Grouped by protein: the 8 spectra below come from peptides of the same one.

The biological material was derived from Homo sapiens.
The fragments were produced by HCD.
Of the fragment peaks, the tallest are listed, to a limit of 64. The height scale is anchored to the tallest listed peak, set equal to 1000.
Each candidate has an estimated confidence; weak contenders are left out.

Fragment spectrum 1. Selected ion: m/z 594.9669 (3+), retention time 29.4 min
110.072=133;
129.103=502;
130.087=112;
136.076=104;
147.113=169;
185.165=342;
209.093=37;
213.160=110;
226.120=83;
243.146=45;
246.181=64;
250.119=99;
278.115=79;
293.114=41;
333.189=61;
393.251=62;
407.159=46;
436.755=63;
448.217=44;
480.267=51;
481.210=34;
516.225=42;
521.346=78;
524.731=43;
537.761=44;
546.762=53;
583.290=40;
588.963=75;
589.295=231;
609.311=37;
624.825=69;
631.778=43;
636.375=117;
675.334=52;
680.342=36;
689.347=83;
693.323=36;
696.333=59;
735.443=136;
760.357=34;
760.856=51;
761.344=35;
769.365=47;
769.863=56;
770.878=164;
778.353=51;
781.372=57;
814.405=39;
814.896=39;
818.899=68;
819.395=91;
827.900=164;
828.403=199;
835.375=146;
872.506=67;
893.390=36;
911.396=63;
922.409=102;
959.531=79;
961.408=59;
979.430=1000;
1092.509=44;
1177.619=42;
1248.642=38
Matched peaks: {"y1 +K": 147.113, "y2 +V": 246.181, "y3 +F": 393.251, "y4 +K": 521.346, "y5 +D": 636.375, "y6 +V": 735.443, "y7 +H": 872.506, "y7^2+": 436.755, "y8 +S": 959.531, "y8^2+": 480.267, "y10 +SM": 1177.619, "y11 +A": 1248.642, "y11^2+": 624.825, "y12^2+ +E": 689.347, "y13^2+ +Y": 770.878, "y14^2+ +N": 827.900, "b2 +KN": 243.146, "b6": 693.323, "b8 +MS": 911.396, "b9^2+ +H": 524.731, "b11^2+ +VD": 631.778, "b13^2+ +KF": 769.365, "b14^2+ +V": 818.899, "y1-H2O": 129.103, "y1-NH3": 130.087, "y12-H2O^2+": 680.342, "y14-NH3^2+": 819.395, "b2-NH3": 226.120, "b8-H2O": 893.390, "b9-NH3^2+": 516.225, "b13-H2O^2+": 760.357, "b13-NH3^2+": 760.856, "parent-H2O^3+": 588.963, "internal NY-CO": 250.119, "internal NY": 278.115, "internal YE": 293.114, "internal NYE": 407.159, "Imm-H": 110.072, "Imm-Y": 136.076, "b13^2+ isotope": 769.863, "y14^2+ isotope": 828.403}
Proposed peptide: KNYEASMSHVDKFVK
Confidence: almost certain, 99%

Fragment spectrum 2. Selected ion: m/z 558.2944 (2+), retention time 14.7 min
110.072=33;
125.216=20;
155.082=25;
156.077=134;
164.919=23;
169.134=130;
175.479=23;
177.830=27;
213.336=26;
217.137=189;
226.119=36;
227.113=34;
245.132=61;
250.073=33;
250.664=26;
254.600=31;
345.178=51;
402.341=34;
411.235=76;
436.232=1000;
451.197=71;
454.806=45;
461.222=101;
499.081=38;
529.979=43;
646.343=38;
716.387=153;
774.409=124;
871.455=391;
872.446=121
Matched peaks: {"y1 +H": 156.077, "y2 +A": 227.113, "y4 +PH": 461.222, "y6 +GK": 646.343, "y8 +GA": 774.409, "y9 +P": 871.455, "y9^2+": 436.232, "b2 +IM": 245.132, "b9-NH3": 872.446, "a2": 217.137, "internal PG": 155.082, "internal PGA": 226.119, "internal PGAGK": 411.235, "Imm-H": 110.072}
Proposed peptide: IMPGAGKPHAH
Confidence: almost certain, 99%

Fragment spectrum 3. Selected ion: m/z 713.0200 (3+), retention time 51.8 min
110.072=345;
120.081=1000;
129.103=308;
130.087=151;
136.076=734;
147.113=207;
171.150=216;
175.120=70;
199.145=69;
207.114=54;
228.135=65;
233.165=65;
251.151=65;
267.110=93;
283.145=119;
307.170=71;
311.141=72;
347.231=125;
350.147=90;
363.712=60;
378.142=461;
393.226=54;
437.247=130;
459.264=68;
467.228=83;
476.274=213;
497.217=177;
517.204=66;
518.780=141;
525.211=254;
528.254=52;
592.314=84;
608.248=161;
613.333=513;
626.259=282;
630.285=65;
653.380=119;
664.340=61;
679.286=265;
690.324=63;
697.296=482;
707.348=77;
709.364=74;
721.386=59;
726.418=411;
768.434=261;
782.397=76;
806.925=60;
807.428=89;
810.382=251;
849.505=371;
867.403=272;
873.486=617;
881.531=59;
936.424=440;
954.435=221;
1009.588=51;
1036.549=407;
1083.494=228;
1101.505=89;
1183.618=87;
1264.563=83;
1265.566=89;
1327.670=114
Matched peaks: {"y1 +K": 147.113, "y3 +SL": 347.231, "y4 +E": 476.274, "y5 +H": 613.333, "y5^2+": 307.170, "y6 +L": 726.418, "y6^2+": 363.712, "y7 +F": 873.486, "y7^2+": 437.247, "y8 +Y": 1036.549, "y8^2+": 518.780, "y9 +F": 1183.618, "y9^2+": 592.314, "y11 +GS": 1327.670, "y11^2+": 664.340, "y14^2+ +TAL": 806.925, "b3 +[Gln->pyro-Glu]-QEH": 378.142, "b4 +F": 525.211, "b5 +T": 626.259, "b6 +A": 697.296, "b7 +L": 810.382, "b8 +G": 867.403, "b9 +S": 954.435, "b10 +F": 1101.505, "b11 +Y": 1264.563, "y1-H2O": 129.103, "y1-NH3": 130.087, "b5-H2O": 608.248, "b6-H2O": 679.286, "b9-H2O": 936.424, "b10-H2O": 1083.494, "a3": 350.147, "a4": 497.217, "parent-NH3^3+": 707.348, "internal LH": 251.151, "internal EH": 267.110, "internal FY-CO": 283.145, "internal FY": 311.141, "internal LHES": 467.228, "Imm-H": 110.072, "Imm-F": 120.081, "Imm-Y": 136.076, "y14^2+ isotope": 807.428, "b11 isotope": 1265.566}
Proposed peptide: [Gln->pyro-Glu]-QEHFTALGSFYFLHESLK
Confidence: almost certain, 99%

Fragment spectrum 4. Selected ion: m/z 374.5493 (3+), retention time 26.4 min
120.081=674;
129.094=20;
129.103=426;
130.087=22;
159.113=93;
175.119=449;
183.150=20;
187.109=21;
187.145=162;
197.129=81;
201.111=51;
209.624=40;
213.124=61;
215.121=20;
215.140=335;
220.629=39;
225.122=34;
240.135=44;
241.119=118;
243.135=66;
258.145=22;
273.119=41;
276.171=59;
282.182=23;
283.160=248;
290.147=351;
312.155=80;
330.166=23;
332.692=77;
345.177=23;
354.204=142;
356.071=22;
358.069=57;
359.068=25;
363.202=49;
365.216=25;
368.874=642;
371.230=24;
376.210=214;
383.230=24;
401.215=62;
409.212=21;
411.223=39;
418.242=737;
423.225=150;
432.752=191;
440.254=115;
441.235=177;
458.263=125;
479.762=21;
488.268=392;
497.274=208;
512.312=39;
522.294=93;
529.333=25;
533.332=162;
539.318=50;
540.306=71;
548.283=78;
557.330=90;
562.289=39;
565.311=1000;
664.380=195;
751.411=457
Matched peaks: {"y1 +R": 175.119, "y2 +D": 290.147, "y3 +K": 418.242, "y3^2+": 209.624, "y4 +F": 565.311, "y4^2+": 283.160, "y5 +V": 664.380, "y5^2+": 332.692, "y6 +S": 751.411, "y6^2+": 376.210, "y7^2+ +L": 432.752, "y8^2+ +E": 497.274, "b2 +KE": 258.145, "b3 +L": 371.230, "b4 +S": 458.263, "b5 +V": 557.330, "y2-NH3": 273.119, "y3-NH3": 401.215, "y3-NH3^2+": 201.111, "y4-NH3": 548.283, "y8-H2O^2+": 488.268, "b2-H2O": 240.135, "b2-NH3": 241.119, "b3-NH3": 354.204, "b4-H2O": 440.254, "b4-NH3": 441.235, "b4-H2O^2+": 220.629, "b5-H2O": 539.318, "b5-NH3": 540.306, "a5": 529.333, "parent-NH3^3+": 368.874, "internal SV-CO": 159.113, "internal SV": 187.109, "internal EL-CO": 215.140, "internal EL-H2O": 225.122, "internal EL": 243.135, "internal FK": 276.171, "internal ELS-H2O": 312.155, "internal ELS": 330.166, "Imm-F": 120.081}
Proposed peptide: KELSVFKDR
Confidence: almost certain, 99%

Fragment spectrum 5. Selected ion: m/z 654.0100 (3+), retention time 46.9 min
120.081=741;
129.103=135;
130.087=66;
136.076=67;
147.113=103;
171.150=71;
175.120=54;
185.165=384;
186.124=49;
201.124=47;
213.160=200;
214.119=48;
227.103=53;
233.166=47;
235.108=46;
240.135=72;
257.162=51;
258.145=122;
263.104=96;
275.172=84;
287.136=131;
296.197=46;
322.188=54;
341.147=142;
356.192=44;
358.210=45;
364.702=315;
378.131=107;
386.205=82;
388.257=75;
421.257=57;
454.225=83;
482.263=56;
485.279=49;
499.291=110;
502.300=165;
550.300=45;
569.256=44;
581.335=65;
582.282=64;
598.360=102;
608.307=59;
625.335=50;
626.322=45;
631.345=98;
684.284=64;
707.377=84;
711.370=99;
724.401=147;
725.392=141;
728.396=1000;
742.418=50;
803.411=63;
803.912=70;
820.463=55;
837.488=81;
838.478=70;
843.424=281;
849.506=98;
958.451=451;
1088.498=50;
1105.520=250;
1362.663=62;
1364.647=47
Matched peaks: {"y1 +K": 147.113, "y2 +Q": 275.172, "y3 +L": 388.257, "y4 +N": 502.300, "y5 +E": 631.345, "y6 +P": 728.396, "y6^2+": 364.702, "y7 +D": 843.424, "y8 +D": 958.451, "y9 +F": 1105.520, "y12 +GSL": 1362.663, "b2 +LV": 213.160, "b5 +TAN": 499.291, "b6 +V": 598.360, "b8 +GS": 742.418, "y1-H2O": 129.103, "y1-NH3": 130.087, "y2-H2O": 257.162, "y2-NH3": 258.145, "y4-NH3": 485.279, "y6-NH3": 711.370, "y6-NH3^2+": 356.192, "y9-NH3": 1088.498, "b3-H2O": 296.197, "b5-NH3": 482.263, "b6-NH3": 581.335, "b8-H2O": 724.401, "b8-NH3": 725.392, "b9-H2O": 837.488, "b9-NH3": 838.478, "a2": 185.165, "internal NV-CO": 186.124, "internal VT": 201.124, "internal NV": 214.119, "internal PE": 227.103, "internal FD-CO": 235.108, "internal FD": 263.104, "internal TAN": 287.136, "internal PEN": 341.147, "internal FDD": 378.131, "internal VTAN": 386.205, "Imm-F": 120.081}
Proposed peptide: LVTANVGSLFDDPENLQK
Confidence: almost certain, 99%

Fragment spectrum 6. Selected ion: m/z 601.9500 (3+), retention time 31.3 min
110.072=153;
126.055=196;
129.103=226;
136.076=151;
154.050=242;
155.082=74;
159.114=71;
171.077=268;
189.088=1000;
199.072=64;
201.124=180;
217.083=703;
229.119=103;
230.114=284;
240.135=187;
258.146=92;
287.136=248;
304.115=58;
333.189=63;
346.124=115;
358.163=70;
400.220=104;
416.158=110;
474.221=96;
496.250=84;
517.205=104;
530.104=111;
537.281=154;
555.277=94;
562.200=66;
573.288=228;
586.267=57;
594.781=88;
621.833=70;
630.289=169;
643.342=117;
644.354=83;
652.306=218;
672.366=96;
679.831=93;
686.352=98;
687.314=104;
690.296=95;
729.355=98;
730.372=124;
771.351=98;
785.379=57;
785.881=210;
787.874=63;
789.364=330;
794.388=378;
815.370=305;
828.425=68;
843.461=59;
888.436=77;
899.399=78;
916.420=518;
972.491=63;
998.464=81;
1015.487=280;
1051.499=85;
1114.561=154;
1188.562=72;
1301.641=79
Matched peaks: {"y2 +PN": 230.114, "y3 +G": 287.136, "y4 +I": 400.220, "y5 +H": 537.281, "y6 +D": 652.306, "y7 +Y": 815.370, "y8 +T": 916.420, "y9 +V": 1015.487, "y10 +V": 1114.561, "y11^2+ +K": 621.833, "y12^2+ +E": 686.352, "y14^2+ +SE": 794.388, "b2 +SE": 217.083, "b3 +S": 304.115, "b5 +EE": 562.200, "b6 +K": 690.296, "b7 +V": 789.364, "b8 +V": 888.436, "b14^2+": 787.874, "y8-NH3": 899.399, "y9-NH3": 998.464, "y14-H2O^2+": 785.379, "y14-NH3^2+": 785.881, "b2-H2O": 199.072, "b7-H2O": 771.351, "a2": 189.088, "internal GP": 155.082, "internal VT": 201.124, "internal EK-H2O": 240.135, "internal EK": 258.146, "internal ESE": 346.124, "internal YDH": 416.158, "internal SEEK": 474.221, "internal TYDH": 517.205, "Imm-H": 110.072, "Imm-Y": 136.076}
Proposed peptide: SESEEKVVTYDHIGPN
Confidence: almost certain, 99%

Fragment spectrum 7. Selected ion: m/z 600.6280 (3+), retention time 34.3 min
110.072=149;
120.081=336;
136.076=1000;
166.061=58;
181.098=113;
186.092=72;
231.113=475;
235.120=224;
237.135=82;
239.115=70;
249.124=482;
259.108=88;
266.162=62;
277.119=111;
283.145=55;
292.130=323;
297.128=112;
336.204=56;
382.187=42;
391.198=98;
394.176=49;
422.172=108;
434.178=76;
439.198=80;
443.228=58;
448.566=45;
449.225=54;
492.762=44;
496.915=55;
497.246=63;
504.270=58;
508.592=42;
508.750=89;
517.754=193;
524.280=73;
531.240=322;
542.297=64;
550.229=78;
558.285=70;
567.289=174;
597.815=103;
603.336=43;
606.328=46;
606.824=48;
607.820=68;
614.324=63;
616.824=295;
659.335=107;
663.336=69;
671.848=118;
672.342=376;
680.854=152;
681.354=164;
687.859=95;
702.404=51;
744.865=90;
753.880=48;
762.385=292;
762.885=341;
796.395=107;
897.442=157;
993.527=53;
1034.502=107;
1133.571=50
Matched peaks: {"y2 +FM": 297.128, "y4 +PH": 531.240, "y5 +K": 659.335, "y6 +H": 796.395, "y7 +T": 897.442, "y7^2+": 449.225, "y8 +H": 1034.502, "y8^2+": 517.754, "y9 +V": 1133.571, "y9^2+": 567.289, "y10^2+ +V": 616.824, "y11^2+ +Q": 680.854, "y12^2+ +Y": 762.385, "y12^3+": 508.592, "b2 +EF": 277.119, "y8-H2O^2+": 508.750, "y9-H2O^2+": 558.285, "y10-H2O^2+": 607.820, "y11-H2O^2+": 671.848, "y11-NH3^2+": 672.342, "b2-H2O": 259.108, "b3-H2O": 422.172, "b4-H2O": 550.229, "a2": 249.124, "internal PH": 235.120, "internal VH": 237.135, "internal HT": 239.115, "internal HK": 266.162, "internal YQ": 292.130, "internal VVH": 336.204, "internal PHF": 382.187, "internal YQV": 391.198, "internal FYQ": 439.198, "internal HTHK": 504.270, "Imm-H": 110.072, "Imm-F": 120.081, "Imm-Y": 136.076, "y11^2+ isotope": 681.354, "y12^2+ isotope": 762.885}
Proposed peptide: EFYQVVHTHKPHFM
Confidence: almost certain, 99%

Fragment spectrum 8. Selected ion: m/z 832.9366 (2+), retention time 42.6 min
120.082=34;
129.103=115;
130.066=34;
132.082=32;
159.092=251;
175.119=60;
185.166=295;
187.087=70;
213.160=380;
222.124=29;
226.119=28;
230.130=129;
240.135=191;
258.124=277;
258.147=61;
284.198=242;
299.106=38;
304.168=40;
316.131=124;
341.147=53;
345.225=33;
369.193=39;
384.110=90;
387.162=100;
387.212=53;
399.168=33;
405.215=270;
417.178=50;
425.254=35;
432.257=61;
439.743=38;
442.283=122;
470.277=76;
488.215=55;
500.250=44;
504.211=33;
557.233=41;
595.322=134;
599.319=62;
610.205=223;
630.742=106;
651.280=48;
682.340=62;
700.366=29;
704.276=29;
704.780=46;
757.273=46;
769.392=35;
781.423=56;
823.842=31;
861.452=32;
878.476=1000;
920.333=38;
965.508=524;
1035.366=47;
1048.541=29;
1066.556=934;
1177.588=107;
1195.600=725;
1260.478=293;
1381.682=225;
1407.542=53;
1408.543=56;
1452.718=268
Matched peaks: {"y1 +R": 175.119, "y3 +GI": 345.225, "y4 +S": 432.257, "y5 +Y": 595.322, "y7 +SV": 781.423, "y8 +P": 878.476, "y8^2+": 439.743, "y9 +S": 965.508, "y10 +T": 1066.556, "y11 +E": 1195.600, "y12 +W": 1381.682, "y13 +A": 1452.718, "b2 +LV": 213.160, "b3 +A": 284.198, "b4 +W": 470.277, "b5 +E": 599.319, "b6 +T": 700.366, "y8-NH3": 861.452, "y10-H2O": 1048.541, "y11-H2O": 1177.588, "y12-H2O^2+": 682.340, "b7-H2O": 769.392, "a2": 185.166, "a4": 442.283, "internal AW-CO": 230.130, "internal SGI-H2O": 240.135, "internal AW": 258.124, "internal SGI": 258.147, "internal WE": 316.131, "internal WET-H2O": 399.168, "internal WET": 417.178, "internal AWET": 488.215, "internal WETS": 504.211, "Imm-W": 159.092}
Proposed peptide: LVAWETSPSVYSGIR
Confidence: almost certain, 99%

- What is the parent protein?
  Inositol polyphosphate-5-phosphatase A (INPP5A, Q14642).

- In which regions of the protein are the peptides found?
  LVTANVGSLFDDPENLQK (14-31), EFYQVVHTHKPHFM (36-49), KNYEASMSHVDKFVK (59-73), QEHFTALGSFYFLHESLK (98-115), LVAWETSPSVYSGIR (192-206), KELSVFKDR (307-315), SESEEKVVTYDHIGPN (364-379), IMPGAGKPHAH (394-404).

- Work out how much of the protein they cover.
  116/412 residues (28%).